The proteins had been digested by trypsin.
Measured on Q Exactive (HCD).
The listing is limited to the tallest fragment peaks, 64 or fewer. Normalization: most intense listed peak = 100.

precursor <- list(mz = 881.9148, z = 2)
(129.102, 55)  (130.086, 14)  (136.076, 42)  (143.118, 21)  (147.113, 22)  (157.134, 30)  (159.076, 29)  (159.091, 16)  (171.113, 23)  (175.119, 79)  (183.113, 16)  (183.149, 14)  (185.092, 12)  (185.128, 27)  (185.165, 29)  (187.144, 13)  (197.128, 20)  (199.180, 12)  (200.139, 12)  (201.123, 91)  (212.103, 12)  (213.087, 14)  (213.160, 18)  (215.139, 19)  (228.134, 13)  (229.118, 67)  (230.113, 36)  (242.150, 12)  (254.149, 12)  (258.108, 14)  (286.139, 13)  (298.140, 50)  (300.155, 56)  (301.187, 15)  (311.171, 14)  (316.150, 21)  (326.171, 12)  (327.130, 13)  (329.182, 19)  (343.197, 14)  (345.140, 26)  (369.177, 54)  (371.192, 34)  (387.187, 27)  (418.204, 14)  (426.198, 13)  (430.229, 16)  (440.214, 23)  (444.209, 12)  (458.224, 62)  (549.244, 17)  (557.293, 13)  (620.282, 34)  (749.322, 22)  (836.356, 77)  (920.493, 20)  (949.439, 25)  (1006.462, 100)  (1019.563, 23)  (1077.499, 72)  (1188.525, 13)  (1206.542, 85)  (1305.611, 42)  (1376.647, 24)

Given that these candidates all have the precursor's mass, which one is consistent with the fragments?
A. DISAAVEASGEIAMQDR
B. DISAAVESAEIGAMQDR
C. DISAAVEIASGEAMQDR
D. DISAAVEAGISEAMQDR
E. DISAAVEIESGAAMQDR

D - DISAAVEAGISEAMQDR. The b and y ion matches total 14 for A, 13 for B, 14 for C, 17 for D and 13 for E.

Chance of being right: 99%
Labelled peaks: y1 175.119, y3 418.204, y4 549.244, y5 620.282, y6 749.322, y7 836.356, y8 949.439, y9 1006.462, y10 1077.499, y11 1206.542, y12 1305.611, y13 1376.647, b2 229.118, b3 316.150, b4 387.187, b5 458.224, b6 557.293, y11-H2O 1188.525, b3-H2O 298.140, b4-H2O 369.177, b5-H2O 440.214, a2 201.123, a5 430.229, int. AV-CO 143.118, int. SA 159.076, int. AV 171.113, int. SAA-H2O 212.103, int. SAA 230.113, int. AAV 242.150, int. EAG 258.108, int. AVE 300.155, int. SAAV 329.182, int. ISAA 343.197, int. AAVE 371.192